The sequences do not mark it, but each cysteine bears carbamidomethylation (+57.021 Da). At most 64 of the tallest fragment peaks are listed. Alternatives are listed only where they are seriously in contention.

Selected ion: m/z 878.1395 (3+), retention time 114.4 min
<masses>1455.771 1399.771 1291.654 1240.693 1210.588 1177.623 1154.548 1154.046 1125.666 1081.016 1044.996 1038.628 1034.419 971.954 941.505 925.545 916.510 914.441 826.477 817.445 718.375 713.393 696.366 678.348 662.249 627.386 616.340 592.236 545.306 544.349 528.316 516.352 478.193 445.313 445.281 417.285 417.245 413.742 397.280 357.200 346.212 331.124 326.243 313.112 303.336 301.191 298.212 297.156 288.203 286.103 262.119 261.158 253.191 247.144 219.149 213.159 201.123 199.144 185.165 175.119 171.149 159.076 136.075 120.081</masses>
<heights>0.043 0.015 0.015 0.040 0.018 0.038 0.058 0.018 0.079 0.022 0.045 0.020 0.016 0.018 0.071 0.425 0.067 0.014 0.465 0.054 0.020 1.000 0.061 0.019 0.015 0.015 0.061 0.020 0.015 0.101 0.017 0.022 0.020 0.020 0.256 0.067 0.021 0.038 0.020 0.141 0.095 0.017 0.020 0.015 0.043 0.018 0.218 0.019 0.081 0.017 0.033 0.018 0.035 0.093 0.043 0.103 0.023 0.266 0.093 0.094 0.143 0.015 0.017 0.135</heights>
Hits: {"VVVFVTDGVNFGGTDSLVLPAQELR": "99%"}
Modifications: none
Calculated mass: 2631.3908 Da
Mass error: +2.2 ppm
Explained intensity: 88%
Protein: Matrilin-3 (MATN3, A0A2B4SV97)
Protein positions: 136-160
Protein's organism: Stylophora pistillata
Order not fixed by the main ion series: T6-G8, N10-F11
Annotated peaks: 175.119 y1; 288.203 y2; 417.245 y3; 545.306 y4; 616.340 y5; 713.393 y6; 357.200 y6(2+); 826.477 y7; 413.742 y7(2+); 925.545 y8; 1038.628 y9; 1125.666 y10; 1240.693 y11; 1455.771 y14; 199.144 b2; 298.212 b3; 445.281 b4; 544.349 b5; 817.445 b8; 916.510 b9; 1177.623 b11; 1291.654 b13; 696.366 y6-NH3; 627.386 b6-H2O; 171.149 a2; 417.285 a4; 516.352 a5; 159.076 int GT; 185.165 int LV-CO; 201.123 int VT; 213.159 int LV; 219.149 int VF-CO; 247.144 int VF; 262.119 int NF; 297.156 int PAQ; 326.243 int LVL; 331.124 int GGTD; 346.212 int VVF; 120.081 imm(F)

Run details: Proteins were proteolysed with trypsin. Measurements were performed with Q Exactive HF as the instrument.